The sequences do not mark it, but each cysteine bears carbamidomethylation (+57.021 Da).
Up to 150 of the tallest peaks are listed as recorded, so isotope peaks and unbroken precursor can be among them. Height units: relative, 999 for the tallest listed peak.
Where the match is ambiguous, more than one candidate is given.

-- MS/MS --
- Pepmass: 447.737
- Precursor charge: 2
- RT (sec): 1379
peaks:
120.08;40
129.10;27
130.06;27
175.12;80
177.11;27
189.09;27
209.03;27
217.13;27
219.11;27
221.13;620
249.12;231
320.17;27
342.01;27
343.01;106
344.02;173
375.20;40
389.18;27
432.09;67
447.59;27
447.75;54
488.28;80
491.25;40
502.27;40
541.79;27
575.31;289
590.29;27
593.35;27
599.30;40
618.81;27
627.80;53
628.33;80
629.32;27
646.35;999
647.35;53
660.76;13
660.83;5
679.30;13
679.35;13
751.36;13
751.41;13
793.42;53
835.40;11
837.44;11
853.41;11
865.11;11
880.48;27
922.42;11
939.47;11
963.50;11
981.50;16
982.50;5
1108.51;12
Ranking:
* TFASLAER (prob. 0.99)
Modifications: none
Chemical formula: C39H63N11O13
Calculated mass: 893.4607 Da
Explained intensity: 71%
Backbone bonds with an ion: 6 of 7
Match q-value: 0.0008
Species: Cicer arietinum
Neutral mass: 893.459 Da
Order taken from the database: A6-E7
Assignments: 120.08 imm. F, 175.12 y1, 221.13 a2, 249.12 b2, 320.17 b3, 375.20 y3, 389.18 b4-H2O, 488.28 y4, 502.27 b5-H2O, 575.31 y5, 628.33 y6-H2O, 629.32 y6-NH3, 646.35 y6, 647.35 y6 M+1, 793.42 y7

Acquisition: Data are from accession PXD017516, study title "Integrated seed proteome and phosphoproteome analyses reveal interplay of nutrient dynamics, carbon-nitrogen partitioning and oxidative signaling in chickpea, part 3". Organism(s): Cicer arietinum. Phosphoproteome study of chickpea seeds across three sequential developmental phases (nutrient synthesis, accumulation and utilization), spanning the photoheterotrophic developing seed to mature and germinating seeds. TiO2-enriched phosphopeptides from each phase were analysed in triplicate. The peptides come from proteins digested with trypsin. Mass spectrometer: TripleTOF 6600.